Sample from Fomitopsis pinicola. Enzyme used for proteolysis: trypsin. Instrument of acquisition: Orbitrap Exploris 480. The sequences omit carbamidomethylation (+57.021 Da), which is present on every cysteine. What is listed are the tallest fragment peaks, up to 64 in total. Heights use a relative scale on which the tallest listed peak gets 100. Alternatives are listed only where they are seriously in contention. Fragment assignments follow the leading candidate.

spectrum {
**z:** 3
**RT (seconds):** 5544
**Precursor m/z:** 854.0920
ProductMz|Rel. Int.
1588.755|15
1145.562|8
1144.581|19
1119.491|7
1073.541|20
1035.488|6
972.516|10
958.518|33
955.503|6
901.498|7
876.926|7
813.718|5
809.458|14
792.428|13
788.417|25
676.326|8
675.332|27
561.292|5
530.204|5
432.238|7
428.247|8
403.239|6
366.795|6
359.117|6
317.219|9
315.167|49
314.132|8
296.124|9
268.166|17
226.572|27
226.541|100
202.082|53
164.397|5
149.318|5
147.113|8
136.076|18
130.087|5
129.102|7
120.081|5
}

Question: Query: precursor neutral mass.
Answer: M = (m/z − 1.00728) × 3 = 2559.254 Da.

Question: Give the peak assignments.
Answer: 147.113: y1 +K | 317.219: y3 +AV | 561.292: y5 +ED | 675.332: y6 +N | 788.417: y7 +I | 901.498: y8 +L | 958.518: y9 +G | 1073.541: y10 +D | 1144.581: y11 +A | 1588.755: y15 | 202.082: b2 +SN | 315.167: b3 +L | 428.247: b4 +I | 809.458: b8 | 972.516: b9 +Y | 129.102: y1-18 | 130.087: y1-17 | 792.428: b8-17 | 955.503: b9-17 | 268.166: int(PGL) | 136.076: imm(Y)

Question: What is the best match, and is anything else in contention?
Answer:
* SNLINPGLYPSEMADGLINEDAVK, probability 99%

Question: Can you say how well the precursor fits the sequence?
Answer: The mass error is +0.6 ppm, as the calculated m/z is 854.0915.